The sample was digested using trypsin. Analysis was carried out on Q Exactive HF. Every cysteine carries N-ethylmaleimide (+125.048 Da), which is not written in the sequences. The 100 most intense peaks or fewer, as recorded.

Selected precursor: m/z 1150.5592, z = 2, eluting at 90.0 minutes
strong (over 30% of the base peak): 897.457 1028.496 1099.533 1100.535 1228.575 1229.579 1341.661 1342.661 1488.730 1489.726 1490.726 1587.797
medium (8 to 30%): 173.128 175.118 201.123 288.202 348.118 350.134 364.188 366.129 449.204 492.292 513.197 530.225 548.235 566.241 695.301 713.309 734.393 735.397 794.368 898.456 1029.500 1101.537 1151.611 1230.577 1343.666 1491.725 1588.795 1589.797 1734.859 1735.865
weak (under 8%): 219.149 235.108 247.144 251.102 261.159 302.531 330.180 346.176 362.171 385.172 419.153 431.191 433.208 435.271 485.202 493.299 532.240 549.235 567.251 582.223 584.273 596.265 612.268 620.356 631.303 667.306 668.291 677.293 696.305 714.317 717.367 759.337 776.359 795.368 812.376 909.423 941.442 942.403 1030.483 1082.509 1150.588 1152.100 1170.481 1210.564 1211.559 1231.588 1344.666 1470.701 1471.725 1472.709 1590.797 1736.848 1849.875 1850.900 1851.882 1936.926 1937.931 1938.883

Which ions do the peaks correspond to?
ion	m/z
y1+	175.118
y2+	288.202
y3+	435.271
y4+	492.292
y5+	620.356
y6+	734.393
y7+	897.457
y8+	1028.496
y9+	1099.533
y10+	1228.575
y11+	1341.661
y12+	1488.730
y13+	1587.797
y14+	1734.859
y15+	1849.875
y16+	1936.926
b2+	201.123
b3+	364.188
b5+	566.241
b6+	713.309
b7+	812.376
y6-NH3+	717.367
y9-NH3+	1082.509
y10-H2O+	1210.564
y10-NH3+	1211.559
b3-H2O+	346.176
b4-H2O+	433.208
b5-H2O+	548.235
b6-H2O+	695.301
b7-H2O+	794.368
b8-H2O+	941.442
a2+	173.128
int. FV-CO	219.149
int. FV	247.144
int. YS	251.102
int. FL	261.159
int. YSD-H2O	348.118
int. SDF	350.134
int. DFV	362.171
int. YSD	366.129
int. SDFV	449.204
int. YSDF	513.197
y4+ iso1	493.299
b5-H2O+ iso1	549.235
b6-H2O+ iso1	696.305
b6+ iso1	714.317
y6+ iso1	735.397
b7-H2O+ iso1	795.368
y7+ iso1	898.456
y8+ iso1	1029.500
y9+ iso1	1100.535
y9+ iso2	1101.537
y10+ iso1	1229.579
y10+ iso2	1230.577
y10+ iso3	1231.588
y11+ iso1	1342.661
y11+ iso2	1343.666
y11+ iso3	1344.666
y12+ iso1	1489.726
y12+ iso2	1490.726
y12+ iso3	1491.725
y13+ iso1	1588.795
y13+ iso2	1589.797
y13+ iso3	1590.797
y14+ iso1	1735.865
y16+ iso1	1937.931

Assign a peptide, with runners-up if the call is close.
  SIYSDFVFLEAMYNQGFIR (0.99)

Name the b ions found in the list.
b2, b3, b5, b6 and b7.

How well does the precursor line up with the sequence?
With a calculated m/z of 1150.5564, the error comes to +2.4 ppm.

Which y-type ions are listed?
y1, y2, y3, y4, y5, y6, y7, y8, y9, y10, y11, y12, y13, y14, y15 and y16.

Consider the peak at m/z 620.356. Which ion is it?
The peak at m/z 620.356 is y5+: the last 5 residues (QGFIR), charge 1+.